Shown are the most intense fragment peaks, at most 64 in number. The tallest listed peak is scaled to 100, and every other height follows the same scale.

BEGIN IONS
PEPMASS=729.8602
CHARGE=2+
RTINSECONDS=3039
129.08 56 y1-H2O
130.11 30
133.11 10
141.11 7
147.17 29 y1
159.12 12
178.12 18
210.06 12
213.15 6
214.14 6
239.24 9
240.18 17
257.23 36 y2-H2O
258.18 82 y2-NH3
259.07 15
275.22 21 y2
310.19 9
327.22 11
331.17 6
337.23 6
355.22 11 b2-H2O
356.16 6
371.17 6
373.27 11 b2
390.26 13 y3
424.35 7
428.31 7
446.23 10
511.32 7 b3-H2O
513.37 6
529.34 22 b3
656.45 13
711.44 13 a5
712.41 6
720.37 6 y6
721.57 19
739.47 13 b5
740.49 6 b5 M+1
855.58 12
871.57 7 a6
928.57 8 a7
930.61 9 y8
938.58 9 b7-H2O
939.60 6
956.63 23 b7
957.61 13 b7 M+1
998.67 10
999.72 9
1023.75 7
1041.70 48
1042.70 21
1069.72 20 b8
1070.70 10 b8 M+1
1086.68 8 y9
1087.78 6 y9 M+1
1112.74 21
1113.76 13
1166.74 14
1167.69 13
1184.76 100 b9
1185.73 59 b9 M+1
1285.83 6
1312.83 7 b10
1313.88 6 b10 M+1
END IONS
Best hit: E[+57.0215]WRPIC[+57.0215]GIDQK
Reliability: tentative, 45%
Other contenders: [+57.0215]-EWRPIC[+57.0215]GIDQK (speculative, 25%)
Positional isomers that this scan does not fully resolve.
Precursor neutral mass: 1457.706 Da

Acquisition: Protein digestion was performed with trypsin. Fragmentation used: HCD. Low-resolution MS/MS; allow 0.5 m/z on fragment masses.